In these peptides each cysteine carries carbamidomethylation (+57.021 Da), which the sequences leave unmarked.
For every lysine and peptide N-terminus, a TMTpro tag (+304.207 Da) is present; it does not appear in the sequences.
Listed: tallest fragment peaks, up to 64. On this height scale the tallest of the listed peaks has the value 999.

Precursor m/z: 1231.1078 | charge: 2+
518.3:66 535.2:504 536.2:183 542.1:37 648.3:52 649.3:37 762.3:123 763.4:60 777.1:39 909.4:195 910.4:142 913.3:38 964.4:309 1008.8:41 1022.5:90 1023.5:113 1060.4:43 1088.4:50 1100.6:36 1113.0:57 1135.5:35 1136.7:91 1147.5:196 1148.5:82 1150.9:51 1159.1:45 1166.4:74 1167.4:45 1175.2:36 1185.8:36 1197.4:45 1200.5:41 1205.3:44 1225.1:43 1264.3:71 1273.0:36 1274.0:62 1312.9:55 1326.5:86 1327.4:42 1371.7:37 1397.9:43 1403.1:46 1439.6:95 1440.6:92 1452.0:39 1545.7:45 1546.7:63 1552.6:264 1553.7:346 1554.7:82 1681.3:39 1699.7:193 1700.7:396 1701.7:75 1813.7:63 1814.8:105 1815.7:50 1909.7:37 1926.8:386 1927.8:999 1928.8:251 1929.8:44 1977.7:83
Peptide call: FVESDADEELLFNIPFTGN, 90%
Chemical formula: C106[13C]7H166N22[15N]2O37
Theoretical neutral mass: 2460.2021 Da
Explained intensity: 37%
Precursor neutral mass: 2460.201 Da
Specificity: one end was not made by the enzyme
Residues the ladder does not order: F1-E8, P15-N19
Fragment assignments: 535.2 = y5 | 1926.8 = b14 | 1552.6 = b11 | 909.4 = y8 | 1699.7 = b12 | 536.2 = y5 isotope | 910.4 = y8 isotope | 762.3 = y7 | 1439.6 = b10 | 1440.6 = b10 isotope | 1022.5 = y9 | 1326.5 = b9 | 518.3 = y5-NH3 | 1813.7 = b13 | 763.4 = y7 isotope | 648.3 = y6 | 1197.4 = b8 | 1327.4 = b9 isotope | 1135.5 = y10

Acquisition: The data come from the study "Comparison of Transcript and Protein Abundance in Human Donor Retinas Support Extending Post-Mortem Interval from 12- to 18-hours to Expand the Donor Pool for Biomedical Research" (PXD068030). Organism(s): Homo sapiens. Recorded for this sample: material: retina (macular punch inferior to fovea); mixed in multiplex: post-mortem interval 12 h and 18 h, 7 donors; fraction: high pH fraction 24% acetonitrile. The proteins underwent trypsin digestion. The peptide ions were fragmented by CID; the mass spectrometer was Orbitrap Eclipse. Low-resolution MS/MS; allow 0.5 m/z on fragment masses.